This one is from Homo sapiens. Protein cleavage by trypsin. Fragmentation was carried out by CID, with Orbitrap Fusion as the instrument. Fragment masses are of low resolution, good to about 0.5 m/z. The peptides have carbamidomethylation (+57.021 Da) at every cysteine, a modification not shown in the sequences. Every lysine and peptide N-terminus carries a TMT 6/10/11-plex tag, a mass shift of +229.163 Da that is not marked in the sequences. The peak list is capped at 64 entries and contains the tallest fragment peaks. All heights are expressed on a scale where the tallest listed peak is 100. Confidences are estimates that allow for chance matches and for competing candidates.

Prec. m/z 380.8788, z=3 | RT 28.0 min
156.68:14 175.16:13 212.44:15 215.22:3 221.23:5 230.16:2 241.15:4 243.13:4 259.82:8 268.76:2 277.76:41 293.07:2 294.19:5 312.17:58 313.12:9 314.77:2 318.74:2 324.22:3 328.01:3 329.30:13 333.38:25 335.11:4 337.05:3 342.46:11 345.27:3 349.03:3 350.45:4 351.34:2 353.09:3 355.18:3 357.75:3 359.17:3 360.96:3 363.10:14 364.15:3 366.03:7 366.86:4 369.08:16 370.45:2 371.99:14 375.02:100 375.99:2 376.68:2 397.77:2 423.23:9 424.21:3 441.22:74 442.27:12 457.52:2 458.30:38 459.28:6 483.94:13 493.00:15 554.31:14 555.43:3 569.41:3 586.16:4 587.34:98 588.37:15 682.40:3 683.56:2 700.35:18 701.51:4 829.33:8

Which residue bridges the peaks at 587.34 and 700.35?
The peaks are 113.01 apart, matching leucine or isoleucine (L/I) with residue mass 113.08.

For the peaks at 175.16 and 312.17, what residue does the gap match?
The step is 137.01; histidine (H) has residue mass 137.06 and matches it.

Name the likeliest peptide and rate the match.
VEELEHR
Confidence: 0.99

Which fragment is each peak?
156.68 y2^2; 175.16 y1; 277.76 y4^2; 312.17 y2; 329.30 b1; 333.38 y5-18^2; 342.46 y5^2; 375.02 p-18^3; 423.23 y3-18; 441.22 y3; 442.27 y3 iso1; 458.30 b2; 459.28 b2 iso1; 483.94 b6^2; 554.31 y4; 555.43 y4 iso1; 569.41 b3-18; 587.34 b3; 588.37 b3 iso1; 682.40 b4-18; 700.35 b4; 701.51 b4 iso1

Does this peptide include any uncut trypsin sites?
No, none.

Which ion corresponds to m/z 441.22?
For m/z 441.22, the assignment is y3: the last 3 residues (EHR), charge 1+.

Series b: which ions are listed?
b1, b2, b3, b4 and b6.